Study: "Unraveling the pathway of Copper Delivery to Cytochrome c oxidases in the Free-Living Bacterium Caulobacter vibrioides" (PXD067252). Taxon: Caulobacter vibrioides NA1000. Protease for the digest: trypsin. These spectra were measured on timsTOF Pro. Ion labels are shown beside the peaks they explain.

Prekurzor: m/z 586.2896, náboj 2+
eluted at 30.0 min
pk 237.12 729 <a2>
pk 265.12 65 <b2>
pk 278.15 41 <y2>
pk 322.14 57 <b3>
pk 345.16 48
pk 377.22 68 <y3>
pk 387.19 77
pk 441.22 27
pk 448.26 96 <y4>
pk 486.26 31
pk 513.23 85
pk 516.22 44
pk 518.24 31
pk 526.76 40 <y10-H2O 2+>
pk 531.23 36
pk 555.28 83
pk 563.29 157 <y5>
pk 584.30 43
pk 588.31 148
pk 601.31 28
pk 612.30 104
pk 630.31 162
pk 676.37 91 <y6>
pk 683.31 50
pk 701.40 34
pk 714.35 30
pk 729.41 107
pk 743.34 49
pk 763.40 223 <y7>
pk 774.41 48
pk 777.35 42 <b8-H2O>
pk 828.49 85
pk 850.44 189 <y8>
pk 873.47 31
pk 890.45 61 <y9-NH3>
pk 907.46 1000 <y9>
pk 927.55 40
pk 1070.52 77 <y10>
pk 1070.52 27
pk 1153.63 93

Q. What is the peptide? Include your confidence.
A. TYGSSIDAVMK
Estimated probability: 0.99

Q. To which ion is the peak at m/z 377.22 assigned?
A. m/z 377.22 represents y3, namely the last 3 residues (VMK), charge 1+.

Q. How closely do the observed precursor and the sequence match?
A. A theoretical m/z of 586.2868 puts the error at +4.8 ppm.

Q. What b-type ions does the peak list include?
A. b2 and b3.

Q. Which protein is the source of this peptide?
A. Nucleoside permease nupC (CCNA_02171, A0A0H3C8D8), residues 250 to 260.